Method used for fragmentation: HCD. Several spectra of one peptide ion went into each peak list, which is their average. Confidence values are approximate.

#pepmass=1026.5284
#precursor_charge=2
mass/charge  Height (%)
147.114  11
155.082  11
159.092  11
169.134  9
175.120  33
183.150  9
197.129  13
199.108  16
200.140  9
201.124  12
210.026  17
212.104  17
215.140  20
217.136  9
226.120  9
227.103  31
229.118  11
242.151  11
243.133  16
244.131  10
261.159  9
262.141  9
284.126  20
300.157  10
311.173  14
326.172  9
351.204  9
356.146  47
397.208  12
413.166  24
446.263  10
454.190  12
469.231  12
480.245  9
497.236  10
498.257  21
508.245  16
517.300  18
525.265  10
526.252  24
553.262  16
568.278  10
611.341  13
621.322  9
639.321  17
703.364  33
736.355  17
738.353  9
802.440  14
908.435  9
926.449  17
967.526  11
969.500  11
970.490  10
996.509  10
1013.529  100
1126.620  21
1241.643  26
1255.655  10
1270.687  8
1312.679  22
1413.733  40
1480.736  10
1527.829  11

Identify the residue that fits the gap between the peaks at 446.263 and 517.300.
The interval measures 71.037 and matches alanine (A), residue mass 71.037.

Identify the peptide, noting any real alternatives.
{"LGPEEITADIPNVGEAALS(+27.99)K": "secure, 99%"}

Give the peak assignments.
y1 = 147.114 | y2 = 262.141 | y4 = 446.263 | y5 = 517.300 | y7 = 703.364 | y8 = 802.440 | y10 = 1013.529 | y11 = 1126.620 | y12 = 1241.643 | y12²⁺ = 621.322 | y13 = 1312.679 | y14 = 1413.733 | b4 = 397.208 | b5 = 526.252 | b9 = 926.449 | y2-H2O = 244.131 | y10-NH3 = 996.509 | b5-H2O = 508.245 | b9-H2O = 908.435 | a5 = 498.257 | internal GP = 155.082 | internal IT-H2O = 197.129 | internal PE-CO = 199.108 | internal DI-CO = 201.124 | internal PN = 212.104 | internal IT = 215.140 | internal PE = 227.103 | internal DI = 229.118 | internal EI = 243.133 | internal GPE = 284.126 | internal ADI = 300.157 | internal PNV = 311.173 | internal DIP = 326.172 | internal PEE = 356.146 | internal GPEE = 413.166 | internal PEEI = 469.231 | internal PNVGE = 497.236 | internal PNVGEA = 568.278

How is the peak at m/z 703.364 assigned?
The peak at m/z 703.364 comes from y7, that is, the last 7 residues (GEAALSK), charge 1+.

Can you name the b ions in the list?
b4, b5 and b9.

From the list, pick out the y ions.
y1, y2, y4, y5, y7, y8, y10, y11, y12, y13 and y14.